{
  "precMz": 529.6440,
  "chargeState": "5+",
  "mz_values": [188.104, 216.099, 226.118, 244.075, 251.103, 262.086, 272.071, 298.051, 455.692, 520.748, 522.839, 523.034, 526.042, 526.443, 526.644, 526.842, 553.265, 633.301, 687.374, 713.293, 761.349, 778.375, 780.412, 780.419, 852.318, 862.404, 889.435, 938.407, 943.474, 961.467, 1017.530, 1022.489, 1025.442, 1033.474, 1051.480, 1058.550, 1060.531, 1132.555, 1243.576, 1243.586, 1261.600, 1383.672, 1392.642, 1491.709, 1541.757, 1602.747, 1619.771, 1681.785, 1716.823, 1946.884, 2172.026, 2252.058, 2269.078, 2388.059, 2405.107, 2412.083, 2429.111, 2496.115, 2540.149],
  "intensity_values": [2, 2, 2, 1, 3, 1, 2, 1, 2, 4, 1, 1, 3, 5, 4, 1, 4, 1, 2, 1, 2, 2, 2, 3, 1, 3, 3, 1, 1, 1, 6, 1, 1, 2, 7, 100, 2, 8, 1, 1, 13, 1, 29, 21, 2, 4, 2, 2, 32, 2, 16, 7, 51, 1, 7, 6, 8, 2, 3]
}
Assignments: 687.37: y5+ | 889.44: y7+ +SD | 1017.53: y8+ +K | 1132.56: y9+ +D | 1261.60: y10+ +E | 1392.64: y11+ +M | 1491.71: y12+ +V | 1619.77: y13+ +Q | 1716.82: y14+ +P | 1946.88: y16+ +DD | 2172.03: y18+ +PK | 2269.08: y19+ +P | 2429.11: y20+ +C[+57.0215] | 216.10: b2+ +NT | 1025.44: b9+ | 1243.59: y10-H2O+ | 1602.75: y13-NH3+ | 2252.06: y19-NH3+ | 2412.08: y20-NH3+ | 455.69: b8-H2O++ | 188.10: a2+ | 526.04: parent-H2O^5 | 226.12: int PQ | 244.08: int TC[+57.0215]-H2O | 262.09: int TC[+57.0215] | 553.27: int PPKDD
Sequence: NTC[+57.0215]PPKDDPQVMEDKSDRPVC[+57.0215]R 0.99
Modifications: carbamidomethylation on C3 and carbamidomethylation on C21; Elemental formula: C106H174N34O39S3; Calculated mass: 2643.1840 Da; Protein: Proline-rich protein 3 (PRR3, P79522); Species: Homo sapiens; Measured neutral mass: 2643.184 Da

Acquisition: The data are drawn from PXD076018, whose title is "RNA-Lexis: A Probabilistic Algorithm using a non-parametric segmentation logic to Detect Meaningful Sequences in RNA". Sample from Homo sapiens. Digestion protease: trypsin. Acquisition instrument: Orbitrap Exploris 480. Fragments with a clear isotope pattern were recalculated as singly charged ions.